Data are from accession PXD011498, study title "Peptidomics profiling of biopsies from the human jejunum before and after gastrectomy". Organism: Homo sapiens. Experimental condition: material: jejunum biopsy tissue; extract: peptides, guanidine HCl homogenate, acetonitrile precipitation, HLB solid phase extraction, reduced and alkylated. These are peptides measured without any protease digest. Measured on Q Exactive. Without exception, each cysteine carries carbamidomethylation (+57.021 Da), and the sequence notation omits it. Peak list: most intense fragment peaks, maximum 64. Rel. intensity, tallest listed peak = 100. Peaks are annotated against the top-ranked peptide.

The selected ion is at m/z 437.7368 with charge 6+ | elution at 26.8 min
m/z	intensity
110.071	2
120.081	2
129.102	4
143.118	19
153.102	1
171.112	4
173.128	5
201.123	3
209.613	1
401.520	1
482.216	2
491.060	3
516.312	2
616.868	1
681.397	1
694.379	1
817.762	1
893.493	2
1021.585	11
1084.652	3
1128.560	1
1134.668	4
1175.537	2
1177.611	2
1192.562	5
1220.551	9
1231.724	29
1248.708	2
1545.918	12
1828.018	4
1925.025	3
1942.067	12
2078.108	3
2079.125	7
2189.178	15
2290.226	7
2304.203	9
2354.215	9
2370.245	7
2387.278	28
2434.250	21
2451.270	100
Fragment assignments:
893.493 → y(8)
1021.585 → y(9) +K
1134.668 → y(10) +L
1231.724 → y(11) +P
1828.018 → y(16)
1942.067 → y(17) +N
2079.125 → y(18) +H
2354.215 → y(20) +M[+15.9949]Q
1177.611 → y(20)(2+)
2451.270 → y(21) +P
817.762 → y(21)(3+)
171.112 → b(2) +AV
2189.178 → y(19)-H2O
2290.226 → y(20)-CH4SO
2387.278 → y(21)-CH4SO
2434.250 → y(21)-NH3
153.102 → b(2)-H2O
143.118 → a(2)
173.128 → int(TV-CO)
201.123 → int(TV)
110.071 → imm(H)
120.081 → imm(F)
Proposed sequence: AVPM[+15.9949]QHNNRPTQPLKGRTVRASF
How sure: 0.90
Chemical formula: C112H185N39O32S | Calculated mass: 2620.3769 Da | Precursor mass error: +0.1 ppm | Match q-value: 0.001 | From protein: Carbonic anhydrase 1 (CA1, P00915) | Neutral mass: 2620.377 Da | Stretches of unproven order: A1-V2, M4-Q5, N8-Q12, G16-F23